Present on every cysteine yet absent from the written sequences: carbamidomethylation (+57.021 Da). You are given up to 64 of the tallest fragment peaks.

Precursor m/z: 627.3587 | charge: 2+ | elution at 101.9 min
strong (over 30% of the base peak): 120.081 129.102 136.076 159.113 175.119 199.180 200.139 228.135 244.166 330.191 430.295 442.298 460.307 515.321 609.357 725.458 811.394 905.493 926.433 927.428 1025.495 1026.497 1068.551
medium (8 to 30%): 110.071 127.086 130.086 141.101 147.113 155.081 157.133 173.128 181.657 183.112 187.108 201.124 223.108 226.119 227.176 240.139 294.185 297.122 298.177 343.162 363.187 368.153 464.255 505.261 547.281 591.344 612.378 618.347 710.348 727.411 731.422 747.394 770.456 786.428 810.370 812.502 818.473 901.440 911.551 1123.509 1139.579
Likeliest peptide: NLDVSPLPSLAK 0.99
Elemental formula: C56H96N14O18
Calculated monoisotopic mass: 1252.7027 Da
Bond coverage: 5 of 11
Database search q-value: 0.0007
Protein's organism: Mycobacterium tuberculosis
Precursor neutral mass: 1252.703 Da
Stretches of unproven order: N1-L2, V4-S5, P6-L7, P8-A11
Peak assignments:
  129.102 y1-H2O
  130.086 y1-NH3
  147.113 y1
  200.139 a2
  201.124 y2-NH3
  228.135 b2
  343.162 b3
  515.321 y5
  725.458 y7
  911.551 y9
Probable co-eluting peptide: SVYSSLIAASEK (2+), giving b2 187.108, y3 363.187, y5 505.261, y6 618.347, y9 905.493

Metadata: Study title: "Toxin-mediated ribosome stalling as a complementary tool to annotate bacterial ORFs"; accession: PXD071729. Taxonomy: Mycobacterium tuberculosis H37Rv. Digested with trypsin. These spectra were measured on Orbitrap Eclipse.